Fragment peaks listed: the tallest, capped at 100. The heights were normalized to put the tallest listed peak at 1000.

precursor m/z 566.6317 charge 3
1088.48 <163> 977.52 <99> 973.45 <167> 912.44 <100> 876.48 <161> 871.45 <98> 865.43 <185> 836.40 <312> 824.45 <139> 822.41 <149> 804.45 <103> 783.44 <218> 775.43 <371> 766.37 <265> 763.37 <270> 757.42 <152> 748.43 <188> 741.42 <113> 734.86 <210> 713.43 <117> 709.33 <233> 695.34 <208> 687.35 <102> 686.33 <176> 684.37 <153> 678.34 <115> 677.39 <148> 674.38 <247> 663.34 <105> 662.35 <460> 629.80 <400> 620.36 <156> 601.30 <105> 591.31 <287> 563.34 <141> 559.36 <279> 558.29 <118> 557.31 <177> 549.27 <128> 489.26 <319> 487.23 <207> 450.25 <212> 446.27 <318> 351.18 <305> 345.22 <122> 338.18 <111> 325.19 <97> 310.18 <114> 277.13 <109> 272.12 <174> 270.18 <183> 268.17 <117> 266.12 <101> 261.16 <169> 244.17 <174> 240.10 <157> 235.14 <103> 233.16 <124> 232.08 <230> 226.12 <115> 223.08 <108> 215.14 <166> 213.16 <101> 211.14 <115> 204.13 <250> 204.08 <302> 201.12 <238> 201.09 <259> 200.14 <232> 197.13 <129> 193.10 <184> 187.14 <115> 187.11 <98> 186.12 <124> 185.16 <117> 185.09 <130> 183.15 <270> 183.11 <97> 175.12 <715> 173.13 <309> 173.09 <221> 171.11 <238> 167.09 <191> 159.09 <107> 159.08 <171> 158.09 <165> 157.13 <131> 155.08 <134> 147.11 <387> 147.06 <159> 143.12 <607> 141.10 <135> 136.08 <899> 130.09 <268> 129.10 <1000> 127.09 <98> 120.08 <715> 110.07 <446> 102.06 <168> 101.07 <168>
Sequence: TVHQENLTTDLTAVR 0.99
Modifications: none; Calculated mass: 1696.8744 Da; Matched intensity: 21%; Backbone bonds with an ion: 10 of 14; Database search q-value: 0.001; Protein: MYB binding protein 1a (MYBBP1A, A0A9L0STM6); Protein's organism: Equus caballus; Measured neutral mass: 1696.873 Da
Annotation: 175.12 (y1) | 345.22 (y3) | 446.27 (y4) | 559.36 (y5) | 674.38 (y6) | 775.43 (y7) | 876.48 (y8) | 201.12 (b2) | 338.18 (b3) | 709.33 (b6) | 822.41 (b7) | 158.09 (y1-NH3) | 757.42 (y7-H2O) | 183.11 (b2-H2O) | 173.13 (a2) | 101.07 (immonium Q) | 102.06 (immonium E) | 110.07 (immonium H)

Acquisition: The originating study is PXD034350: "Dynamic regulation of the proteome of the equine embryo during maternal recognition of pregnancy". Species: Equus caballus. Conditions of this sample: material: embryo (conceptus). The protease here was trypsin. Instrument: Q Exactive HF (fragmentation by HCD).